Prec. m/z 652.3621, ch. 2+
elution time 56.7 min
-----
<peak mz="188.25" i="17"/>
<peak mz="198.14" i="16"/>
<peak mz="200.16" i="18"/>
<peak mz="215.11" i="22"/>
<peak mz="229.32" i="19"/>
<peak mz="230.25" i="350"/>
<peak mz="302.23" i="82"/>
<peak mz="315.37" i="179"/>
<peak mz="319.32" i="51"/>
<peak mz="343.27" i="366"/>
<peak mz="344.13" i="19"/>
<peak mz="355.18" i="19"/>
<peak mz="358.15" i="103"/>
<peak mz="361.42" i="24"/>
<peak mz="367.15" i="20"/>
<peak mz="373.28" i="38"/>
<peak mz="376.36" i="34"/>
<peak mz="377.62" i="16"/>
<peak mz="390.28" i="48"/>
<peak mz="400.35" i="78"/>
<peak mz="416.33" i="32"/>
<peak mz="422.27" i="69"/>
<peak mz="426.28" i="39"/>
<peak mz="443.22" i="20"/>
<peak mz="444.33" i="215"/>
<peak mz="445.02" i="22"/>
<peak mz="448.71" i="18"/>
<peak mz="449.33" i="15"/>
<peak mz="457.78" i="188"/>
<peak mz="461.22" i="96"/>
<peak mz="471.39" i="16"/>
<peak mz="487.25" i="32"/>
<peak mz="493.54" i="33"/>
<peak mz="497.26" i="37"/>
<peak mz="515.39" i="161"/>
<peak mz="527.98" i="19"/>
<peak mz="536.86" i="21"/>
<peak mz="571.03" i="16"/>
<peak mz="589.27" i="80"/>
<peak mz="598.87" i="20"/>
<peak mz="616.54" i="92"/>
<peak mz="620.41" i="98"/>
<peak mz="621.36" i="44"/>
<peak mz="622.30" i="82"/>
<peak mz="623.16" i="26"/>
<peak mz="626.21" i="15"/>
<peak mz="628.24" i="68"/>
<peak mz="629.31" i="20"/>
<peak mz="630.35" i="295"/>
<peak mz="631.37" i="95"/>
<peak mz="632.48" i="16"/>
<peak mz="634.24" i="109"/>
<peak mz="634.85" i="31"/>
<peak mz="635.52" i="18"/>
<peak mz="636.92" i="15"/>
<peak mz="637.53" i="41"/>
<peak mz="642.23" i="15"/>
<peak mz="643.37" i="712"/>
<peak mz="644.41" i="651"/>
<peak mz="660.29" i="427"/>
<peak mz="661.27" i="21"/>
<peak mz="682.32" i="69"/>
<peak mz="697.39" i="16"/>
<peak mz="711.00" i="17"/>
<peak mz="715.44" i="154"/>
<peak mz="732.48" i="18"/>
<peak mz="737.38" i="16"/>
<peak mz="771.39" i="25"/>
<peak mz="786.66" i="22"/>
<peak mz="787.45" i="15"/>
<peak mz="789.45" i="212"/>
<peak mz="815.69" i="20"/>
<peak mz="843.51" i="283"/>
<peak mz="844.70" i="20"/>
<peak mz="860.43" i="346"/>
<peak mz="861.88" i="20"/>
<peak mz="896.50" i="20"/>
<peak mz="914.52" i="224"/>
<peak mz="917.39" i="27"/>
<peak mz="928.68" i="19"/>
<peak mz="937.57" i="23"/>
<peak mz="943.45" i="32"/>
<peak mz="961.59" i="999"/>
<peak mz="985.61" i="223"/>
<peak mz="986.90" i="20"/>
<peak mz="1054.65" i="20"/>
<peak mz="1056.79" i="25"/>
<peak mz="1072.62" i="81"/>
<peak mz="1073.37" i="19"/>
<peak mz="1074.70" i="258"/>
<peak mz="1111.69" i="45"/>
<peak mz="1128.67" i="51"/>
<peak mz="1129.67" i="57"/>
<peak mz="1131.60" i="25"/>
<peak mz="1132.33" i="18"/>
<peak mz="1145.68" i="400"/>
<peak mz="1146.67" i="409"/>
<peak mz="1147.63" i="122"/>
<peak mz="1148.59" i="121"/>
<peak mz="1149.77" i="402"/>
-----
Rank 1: [TMT6plex]-LTAEAQAASGR (confidence 99%)
Mods: a TMT 6/10/11-plex tag on the N-terminus | Elemental formula: C51[13C]4H95N16[15N]O19 | Calculated mass: 1302.7095 Da | Share of listed intensity explained: 52% | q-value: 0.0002 | Protein match: Phosphoenolpyruvate synthase (PAPYR_1266, A0ABQ8UWG6) | Organism: Paratrimastix pyriformis | Measured neutral mass: 1302.710 Da
Peaks accounted for:
ion	m/z
y3 +SGR	319.32
y4 +A	390.28
y5 +A	461.22
y6 +Q	589.27
y7 +A	660.29
y8 +E	789.45
y9 +A	860.43
y10 +T	961.59
b1 +[TMT6plex]-L	343.27
b2 +T	444.33
b3 +A	515.39
b5 +EA	715.44
b6 +Q	843.51
b7 +A	914.52
b8 +A	985.61
b9 +S	1072.62
b10 +G	1129.67
y2-NH3	215.11
y3-NH3	302.23
y4-NH3	373.28
y5-H2O	443.22
y8-H2O	771.39
y10-H2O	943.45
b2-H2O	426.28
b7-H2O	896.50
b9-H2O	1054.65
b10-H2O	1111.69
a1	315.37
a2	416.33
a4	616.54
precursor-H2O^2	643.37
y7 isotope	661.27
b6 isotope	844.70

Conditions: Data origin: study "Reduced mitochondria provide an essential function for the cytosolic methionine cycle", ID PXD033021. The sample was prepared from Paratrimastix pyriformis. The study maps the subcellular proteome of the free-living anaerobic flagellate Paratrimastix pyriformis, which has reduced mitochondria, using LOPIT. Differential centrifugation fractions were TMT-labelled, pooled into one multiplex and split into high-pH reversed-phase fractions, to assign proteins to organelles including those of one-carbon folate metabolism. Experimental condition: material: cells; tmt channels: differential centrifugation subcellular fractions (LOPIT). Cleavage enzyme: trypsin. Instrument: Orbitrap Fusion (fragmentation by CID). MS2 resolution: low (0.5 m/z tolerance).